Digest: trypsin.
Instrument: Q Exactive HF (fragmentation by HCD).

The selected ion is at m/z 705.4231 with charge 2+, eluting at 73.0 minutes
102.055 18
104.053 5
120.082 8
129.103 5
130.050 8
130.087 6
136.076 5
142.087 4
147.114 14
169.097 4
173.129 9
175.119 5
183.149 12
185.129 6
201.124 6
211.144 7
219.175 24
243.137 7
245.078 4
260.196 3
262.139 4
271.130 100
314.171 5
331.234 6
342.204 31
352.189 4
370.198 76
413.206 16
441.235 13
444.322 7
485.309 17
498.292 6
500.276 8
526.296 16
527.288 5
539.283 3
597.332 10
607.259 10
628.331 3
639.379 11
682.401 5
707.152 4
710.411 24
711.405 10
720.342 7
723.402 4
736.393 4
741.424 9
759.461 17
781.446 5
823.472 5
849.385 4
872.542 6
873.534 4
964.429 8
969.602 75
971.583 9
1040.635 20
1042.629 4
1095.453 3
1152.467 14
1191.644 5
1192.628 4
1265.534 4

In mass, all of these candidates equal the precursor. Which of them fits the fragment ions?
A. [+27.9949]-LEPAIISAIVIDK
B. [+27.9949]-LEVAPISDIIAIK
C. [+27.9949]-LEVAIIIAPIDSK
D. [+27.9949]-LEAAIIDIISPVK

Answer: B
Totals of matched b and y ions: 5 for A, 13 for B, 8 for C and 6 for D.

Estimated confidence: highly likely, 85%
Peak identities:
mz,ion
102.055,Imm-E
129.103,y1-H2O
130.087,y1-NH3
142.087,b1
147.114,y1
169.097,internal AP
173.129,internal IS-CO
183.149,internal PI-CO
185.129,internal IA
201.124,internal IS
211.144,internal PI
243.137,a2
260.196,y2
271.130,b2
331.234,y3
342.204,a3
352.189,b3-H2O
370.198,b3
413.206,internal PISD
441.235,b4
444.322,y4
485.309,y9++
759.461,y7
872.542,y8
969.602,y9
1040.635,y10